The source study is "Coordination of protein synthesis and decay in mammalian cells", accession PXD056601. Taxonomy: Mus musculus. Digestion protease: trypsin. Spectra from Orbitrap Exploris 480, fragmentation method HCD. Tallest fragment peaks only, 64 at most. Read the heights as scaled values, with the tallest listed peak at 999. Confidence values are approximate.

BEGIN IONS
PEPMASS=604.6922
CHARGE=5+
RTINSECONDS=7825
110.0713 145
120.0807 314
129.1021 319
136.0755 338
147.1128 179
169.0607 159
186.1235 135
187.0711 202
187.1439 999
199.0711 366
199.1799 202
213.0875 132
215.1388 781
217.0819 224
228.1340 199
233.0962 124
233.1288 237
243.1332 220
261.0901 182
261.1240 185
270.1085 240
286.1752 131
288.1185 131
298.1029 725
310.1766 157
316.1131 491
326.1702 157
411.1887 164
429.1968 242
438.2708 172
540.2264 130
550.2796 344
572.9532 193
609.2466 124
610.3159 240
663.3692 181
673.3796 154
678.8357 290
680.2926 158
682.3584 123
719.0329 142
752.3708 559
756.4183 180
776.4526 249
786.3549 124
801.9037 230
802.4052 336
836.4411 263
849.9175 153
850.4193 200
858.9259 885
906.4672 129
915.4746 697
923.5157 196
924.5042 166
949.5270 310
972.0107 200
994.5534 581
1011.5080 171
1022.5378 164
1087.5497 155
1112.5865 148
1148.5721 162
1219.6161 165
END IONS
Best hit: [Acetyl]-GSELESAMETLINVFHAHSGKEGDKYK - 99%
Modifications: acetylation on the N-terminus | Chemical formula: C131H203N35O45S | Calculated mass: 3018.4393 Da | Precursor error: -4.9 ppm | Share of listed intensity explained: 60% | Cleavages seen: 17 of 26 | Protein match: Protein S100 (S100a1, Q91V77) | Residues: 2-28 | Species: Mus musculus
Identified fragments: {"y(15)²⁺": 858.9259, "b(3)-H2O": 298.1029, "y(16)²⁺": 915.4746, "y(13)²⁺": 752.3708, "b(3)": 316.1131, "SE-H2O internal": 199.0711, "imm(Y)": 136.0755, "y(14)²⁺+i": 802.4052, "y(1)-H2O": 129.1021, "imm(F)": 120.0807, "y(12)²⁺": 678.8357, "b(4)": 429.1968, "y(5)": 610.3159, "y(14)²⁺": 801.9037, "SE internal": 217.0819, "EL internal": 243.1332, "b(2)": 187.0711, "y(15)-H2O²⁺+i": 850.4193, "y(17)²⁺": 972.0107, "IN internal": 228.1340, "y(15)³⁺": 572.9532, "ME internal": 261.0901, "y(1)": 147.1128, "y(3)": 438.2708, "y(9)": 1011.5080, "y(11)": 1219.6161, "y(18)²⁺": 1022.5378, "b(4)-H2O": 411.1887, "y(10)": 1148.5721, "b(2)-H2O": 169.0607, "y(2)": 310.1766, "y(15)-H2O²⁺": 849.9175, "imm(H)": 110.0713, "GK internal": 186.1235, "a(3)": 288.1185, "b(5)-H2O": 540.2264, "y(8)-H2O": 906.4672, "ME-CO internal": 233.0962}
Further peaks fit a co-eluting peptide: TIAFLLPMFR, charge 2, m/z 604.85; its peaks: b(2) 215.1388, b(3) 286.1752, y(4) 550.2796, y(5) 663.3692, y(6) 776.4526, y(7) 923.5157, y(8) 994.5534